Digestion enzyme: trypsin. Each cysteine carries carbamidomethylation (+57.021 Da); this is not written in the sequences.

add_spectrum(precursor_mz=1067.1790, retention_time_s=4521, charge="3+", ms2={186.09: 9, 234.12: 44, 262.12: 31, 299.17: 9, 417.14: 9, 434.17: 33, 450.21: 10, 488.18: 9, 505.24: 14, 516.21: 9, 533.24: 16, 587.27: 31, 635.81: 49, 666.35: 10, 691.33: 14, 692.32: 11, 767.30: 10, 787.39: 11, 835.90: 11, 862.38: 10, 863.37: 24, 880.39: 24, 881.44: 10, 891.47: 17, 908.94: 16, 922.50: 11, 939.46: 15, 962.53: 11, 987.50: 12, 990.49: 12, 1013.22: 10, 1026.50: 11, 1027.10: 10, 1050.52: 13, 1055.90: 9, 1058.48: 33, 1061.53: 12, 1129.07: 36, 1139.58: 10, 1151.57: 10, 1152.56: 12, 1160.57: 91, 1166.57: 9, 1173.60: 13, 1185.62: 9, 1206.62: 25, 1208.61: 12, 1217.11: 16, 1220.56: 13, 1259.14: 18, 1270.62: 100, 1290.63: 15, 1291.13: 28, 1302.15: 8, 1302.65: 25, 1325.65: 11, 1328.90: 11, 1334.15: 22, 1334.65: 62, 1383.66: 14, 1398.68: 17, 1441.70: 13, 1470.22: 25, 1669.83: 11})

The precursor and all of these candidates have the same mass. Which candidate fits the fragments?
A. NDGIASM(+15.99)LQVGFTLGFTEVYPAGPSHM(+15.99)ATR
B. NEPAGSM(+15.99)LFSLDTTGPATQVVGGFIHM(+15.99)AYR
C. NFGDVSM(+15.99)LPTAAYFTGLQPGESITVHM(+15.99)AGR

It's C: NFGDVSM(+15.99)LPTAAYFTGLQPGESITVHM(+15.99)AGR. Counting the matched b and y ions gives 0 for A, 1 for B and 20 for C.

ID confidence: 99%
Fragment assignments:
234.12  a2
262.12  b2
299.17  internal GLQ
417.14  b4-NH3
434.17  b4
450.21  y4
505.24  a5
516.21  b5-NH3
533.24  b5
587.27  y5
635.81  y12++
691.33  y13-NH3++
767.30  b7
787.39  y7
862.38  b8-H2O
880.39  b8
987.50  y9
990.49  y18++
1061.53  y20++
1151.57  y22-H2O++
1160.57  y22++
1206.62  y12-CH4SO
1217.11  y23++
1220.56  b12
1270.62  y12
1290.63  y24++
1291.13  y24++ 13C
1302.15  y25-CH4SO++
1302.65  y25-CH4SO++ 13C
1325.65  y25-NH3++
1334.15  y25++
1334.65  y25++ 13C
1398.68  y13
1669.83  y16